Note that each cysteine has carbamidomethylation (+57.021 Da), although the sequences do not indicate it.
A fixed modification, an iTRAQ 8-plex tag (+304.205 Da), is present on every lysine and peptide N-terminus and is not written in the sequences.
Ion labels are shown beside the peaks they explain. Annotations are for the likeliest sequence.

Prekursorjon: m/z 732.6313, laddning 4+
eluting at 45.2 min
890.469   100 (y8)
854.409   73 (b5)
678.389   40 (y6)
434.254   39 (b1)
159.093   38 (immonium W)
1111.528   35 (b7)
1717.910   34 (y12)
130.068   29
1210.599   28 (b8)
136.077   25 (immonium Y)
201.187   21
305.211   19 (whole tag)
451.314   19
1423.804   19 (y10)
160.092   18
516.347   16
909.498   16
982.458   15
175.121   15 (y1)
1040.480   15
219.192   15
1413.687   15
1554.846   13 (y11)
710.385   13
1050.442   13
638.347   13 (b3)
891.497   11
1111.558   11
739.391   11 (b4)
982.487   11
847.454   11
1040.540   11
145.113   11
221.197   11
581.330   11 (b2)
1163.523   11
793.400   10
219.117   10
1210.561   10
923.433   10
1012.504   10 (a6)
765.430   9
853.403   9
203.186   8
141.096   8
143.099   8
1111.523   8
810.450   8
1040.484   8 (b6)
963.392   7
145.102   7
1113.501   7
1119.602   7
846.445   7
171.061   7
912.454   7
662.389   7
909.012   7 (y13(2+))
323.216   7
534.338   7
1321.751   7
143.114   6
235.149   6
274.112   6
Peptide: EFGTDWAVYMTKPDGTFVVR, probability 99%
Modifications: only the fixed ones
Molecular formula: C121[13C]14H203N31[15N]2O37S
Monoisotopic mass: 2926.5149 Da
Share of listed intensity explained: 53%
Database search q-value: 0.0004
Protein: Cytidine deaminase (Cda, P56389)
Location: 108-127
Measured neutral mass: 2926.496 Da
Order not fixed by the main ion series: T11-K12, P13-D14, G15-V19

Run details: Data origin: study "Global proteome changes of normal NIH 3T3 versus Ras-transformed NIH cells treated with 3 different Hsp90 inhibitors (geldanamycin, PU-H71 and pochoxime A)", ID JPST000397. The sample was sourced from Mus musculus. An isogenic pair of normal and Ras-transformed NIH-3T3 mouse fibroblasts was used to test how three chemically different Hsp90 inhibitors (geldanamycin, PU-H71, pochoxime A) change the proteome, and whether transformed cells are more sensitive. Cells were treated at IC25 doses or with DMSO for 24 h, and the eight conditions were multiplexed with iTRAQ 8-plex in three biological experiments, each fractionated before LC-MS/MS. Proteolysis was carried out with trypsin. Mass spectrometer used: TripleTOF 5600.